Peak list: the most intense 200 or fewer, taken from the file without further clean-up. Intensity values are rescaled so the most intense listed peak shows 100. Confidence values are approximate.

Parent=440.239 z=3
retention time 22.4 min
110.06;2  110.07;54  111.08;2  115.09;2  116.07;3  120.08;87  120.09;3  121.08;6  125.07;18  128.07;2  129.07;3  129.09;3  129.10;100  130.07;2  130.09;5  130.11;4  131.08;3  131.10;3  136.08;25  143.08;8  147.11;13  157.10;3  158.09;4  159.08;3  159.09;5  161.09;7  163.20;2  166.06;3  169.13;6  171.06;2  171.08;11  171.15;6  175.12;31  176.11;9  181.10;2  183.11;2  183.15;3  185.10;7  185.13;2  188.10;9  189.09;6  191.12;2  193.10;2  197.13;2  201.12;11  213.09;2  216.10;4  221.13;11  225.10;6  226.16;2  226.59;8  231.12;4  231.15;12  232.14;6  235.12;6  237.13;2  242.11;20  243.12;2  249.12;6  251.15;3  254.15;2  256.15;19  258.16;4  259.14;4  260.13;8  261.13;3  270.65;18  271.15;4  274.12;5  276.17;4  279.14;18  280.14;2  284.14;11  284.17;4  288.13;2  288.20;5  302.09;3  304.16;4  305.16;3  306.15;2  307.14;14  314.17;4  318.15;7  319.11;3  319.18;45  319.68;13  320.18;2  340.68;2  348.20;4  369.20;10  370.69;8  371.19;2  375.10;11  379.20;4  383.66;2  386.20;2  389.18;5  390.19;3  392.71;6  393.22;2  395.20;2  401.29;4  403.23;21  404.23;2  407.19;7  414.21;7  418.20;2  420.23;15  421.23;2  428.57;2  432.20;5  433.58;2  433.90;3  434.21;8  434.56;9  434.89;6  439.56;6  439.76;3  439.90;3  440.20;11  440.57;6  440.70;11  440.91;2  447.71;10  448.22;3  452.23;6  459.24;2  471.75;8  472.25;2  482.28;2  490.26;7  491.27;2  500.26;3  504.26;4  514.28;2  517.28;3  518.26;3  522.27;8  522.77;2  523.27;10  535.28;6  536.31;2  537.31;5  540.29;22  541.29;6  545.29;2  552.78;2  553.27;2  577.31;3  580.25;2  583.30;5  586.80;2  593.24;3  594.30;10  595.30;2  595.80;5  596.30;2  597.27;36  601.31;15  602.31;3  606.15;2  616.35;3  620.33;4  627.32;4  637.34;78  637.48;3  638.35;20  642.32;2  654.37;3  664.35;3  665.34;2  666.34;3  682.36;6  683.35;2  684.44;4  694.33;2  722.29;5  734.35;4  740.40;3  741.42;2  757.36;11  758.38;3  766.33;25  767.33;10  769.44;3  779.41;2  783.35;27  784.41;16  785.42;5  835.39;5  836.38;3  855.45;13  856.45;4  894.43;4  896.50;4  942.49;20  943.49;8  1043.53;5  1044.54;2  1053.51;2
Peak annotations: 175.12 y1 +R, 304.16 y2 +E, 403.23 y3 +V, 540.29 y4 +H, 270.65 y4++, 637.34 y5 +P, 319.18 y5++, 784.41 y6 +F, 392.71 y6++, 855.45 y7 +A, 942.49 y8 +S, 471.75 y8++, 1043.53 y9 +T, 522.27 y9++, 595.80 y10++ +F, 276.17 b2 +KF, 535.28 b5 +TSA, 682.36 b6 +F, 779.41 b7 +P, 158.09 y1-NH3, 386.20 y3-NH3, 523.27 y4-NH3, 586.80 y10-H2O++, 258.16 b2-H2O, 259.14 b2-NH3, 517.28 b5-H2O, 518.26 b5-NH3, 664.35 b6-H2O, 654.37 a6, 434.56 prec-NH3+++, 131.08 int. SA-CO, 159.08 int. SA, 161.09 int. TS-CO, 171.08 int. TS-H2O, 189.09 int. TS, 221.13 int. FT-CO, 231.12 int. FT-H2O, 235.12 int. PH, 237.13 int. HV, 242.11 int. TSA-H2O, 249.12 int. FT, 260.13 int. TSA, 288.13 int. SAF-H2O, 306.15 int. SAF, 407.19 int. FTSA, 110.07 immonium H, 120.08 immonium F, 111.08 immonium H M+1, 121.08 immonium F M+1, 243.12 int. TSA-H2O M+1, 261.13 int. TSA M+1, 271.15 y4++ M+1, 319.68 y5++ M+1, 404.23 y3 M+1, 434.89 prec-NH3+++ M+1, 472.25 y8++ M+1, 522.77 y9++ M+1, 541.29 y4 M+1, 638.35 y5 M+1, 785.42 y6 M+1, 856.45 y7 M+1, 943.49 y8 M+1
Sequence: KFTSAFPHVER
Probability: 99%
Intensity explained: 45%
Backbone bonds with an ion: 10 of 10
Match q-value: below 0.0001
Precursor neutral mass: 1317.695 Da

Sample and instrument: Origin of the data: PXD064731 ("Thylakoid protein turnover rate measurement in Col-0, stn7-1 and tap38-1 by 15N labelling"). The material is from Arabidopsis thaliana. The sample was digested using trypsin. MS instrument: Orbitrap Exploris 240 | fragmentation: HCD.